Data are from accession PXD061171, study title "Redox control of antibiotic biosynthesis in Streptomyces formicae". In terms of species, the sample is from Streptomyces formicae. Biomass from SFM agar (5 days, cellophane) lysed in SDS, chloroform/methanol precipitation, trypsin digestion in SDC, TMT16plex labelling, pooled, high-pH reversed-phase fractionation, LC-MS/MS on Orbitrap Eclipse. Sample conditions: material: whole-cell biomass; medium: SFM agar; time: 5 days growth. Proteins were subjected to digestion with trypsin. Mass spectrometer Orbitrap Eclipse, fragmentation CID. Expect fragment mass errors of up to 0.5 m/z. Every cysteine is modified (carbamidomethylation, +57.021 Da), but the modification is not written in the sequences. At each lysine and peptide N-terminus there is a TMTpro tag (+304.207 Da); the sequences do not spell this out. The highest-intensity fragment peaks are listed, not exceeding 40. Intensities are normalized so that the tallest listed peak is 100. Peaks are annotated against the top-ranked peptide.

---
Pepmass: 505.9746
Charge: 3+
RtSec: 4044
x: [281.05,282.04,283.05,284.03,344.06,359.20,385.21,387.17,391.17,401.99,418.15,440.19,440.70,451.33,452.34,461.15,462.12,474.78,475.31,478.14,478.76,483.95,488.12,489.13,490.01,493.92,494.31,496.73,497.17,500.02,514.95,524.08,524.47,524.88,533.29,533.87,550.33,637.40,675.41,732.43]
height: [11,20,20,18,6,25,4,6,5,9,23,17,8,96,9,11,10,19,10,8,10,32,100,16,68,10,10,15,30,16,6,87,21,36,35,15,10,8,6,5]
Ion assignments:
mz,ion
451.33,y1
533.29,b8^2+
483.95,b7^2+
418.15,b1
524.47,b8-H2O^2+
440.19,b6^2+
500.02,precursor-H2O^3+
550.33,y2
452.34,y1 isotope
478.14,y6^2+
637.40,y3
675.41,b4
732.43,b5
Peptide: LSGLGM(ox)SVK (prob. 0.99)
Modified residues: oxidation on M6; Chemical formula: C54[13C]14H120N12[15N]4O19S; Theoretical neutral mass: 1514.8987 Da; Explained intensity: 33%; Source protein: Cholesterol esterase (KY5_5546, A0A291QGF0); Position in protein: 191-199; Organism: Streptomyces formicae; Measured neutral mass: 1514.902 Da; Order not fixed by the main ion series: S2-G3